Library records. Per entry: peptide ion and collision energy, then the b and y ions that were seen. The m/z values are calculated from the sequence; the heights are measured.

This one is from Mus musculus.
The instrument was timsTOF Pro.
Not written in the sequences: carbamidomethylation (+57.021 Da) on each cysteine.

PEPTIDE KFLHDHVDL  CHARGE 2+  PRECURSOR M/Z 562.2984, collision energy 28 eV
346.20	75	y3
389.25	39	b3
483.26	100	y4
526.31	57	b4
598.28	38	y5
641.34	26	b5
735.34	55	y6
778.40	34	b6
848.43	40	y7
877.47	70	b7
992.49	69	b8
995.49	54	y8

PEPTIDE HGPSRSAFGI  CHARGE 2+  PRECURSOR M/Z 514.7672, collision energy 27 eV
336.19	35	y3
535.27	18	b5
622.31	40	b6
693.34	42	b7
737.39	14	y7
834.45	55	y8
840.41	44	b8
891.47	100	y9
897.43	22	b9

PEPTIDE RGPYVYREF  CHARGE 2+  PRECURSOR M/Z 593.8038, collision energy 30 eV
451.23	61	y3
474.25	85	b4
573.31	57	b5
614.29	9	y4
713.36	33	y5
736.38	65	b6
876.43	58	y6
973.48	100	y7
1030.50	23	y8

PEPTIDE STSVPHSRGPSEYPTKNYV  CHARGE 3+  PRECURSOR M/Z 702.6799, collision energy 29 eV
361.20	100	y6^2
375.19	65	b4
609.30	46	b6
693.33	72	b13^2
705.85	62	y12^2
721.39	26	y6
749.37	10	y13^2
792.38	54	b15^2
817.90	72	y14^2
856.42	90	b16^2
866.43	82	y15^2
913.45	36	b17^2
915.96	58	y16^2
959.48	72	y17^2

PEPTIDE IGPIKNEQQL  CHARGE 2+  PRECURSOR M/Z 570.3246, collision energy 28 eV
381.25	36	b4
388.22	32	y3
509.34	41	b5
623.39	51	b6
631.30	34	y5
752.43	43	b7
759.40	21	y6
872.48	43	y7
880.49	65	b8
969.54	32	y8
1008.55	25	b9
1026.56	100	y9